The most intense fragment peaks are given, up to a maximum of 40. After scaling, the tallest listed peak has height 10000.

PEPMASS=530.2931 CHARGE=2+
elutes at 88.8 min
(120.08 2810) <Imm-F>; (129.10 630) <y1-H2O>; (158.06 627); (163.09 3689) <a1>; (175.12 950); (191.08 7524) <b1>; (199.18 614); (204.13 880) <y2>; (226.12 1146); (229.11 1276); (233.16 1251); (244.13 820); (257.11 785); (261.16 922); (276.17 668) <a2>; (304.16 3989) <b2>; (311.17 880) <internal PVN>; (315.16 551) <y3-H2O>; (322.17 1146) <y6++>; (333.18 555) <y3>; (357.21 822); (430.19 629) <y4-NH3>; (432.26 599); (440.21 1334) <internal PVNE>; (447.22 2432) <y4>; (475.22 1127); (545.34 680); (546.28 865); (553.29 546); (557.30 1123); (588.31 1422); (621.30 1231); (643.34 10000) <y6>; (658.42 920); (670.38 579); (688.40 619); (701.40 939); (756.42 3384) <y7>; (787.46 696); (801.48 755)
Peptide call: (+43.01)-FILPVNEGK
Probability: 99%
Modified residues: carbamylation on the N-terminus
Chemical formula: C49H78N12O14
Error: -4.1 ppm
Bond coverage: 6 of 8
Protein's organism: Homo sapiens
Order not shown by the fragments: P4-V5, G8-K9

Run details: The origin of the sample is Homo sapiens. Conditions of this sample: run type: fraction series; strain: HEK293; material: cells; dose: 1 mg peptide; fraction: 01. Protein digestion was performed with trypsin. Fragmentation was carried out by HCD.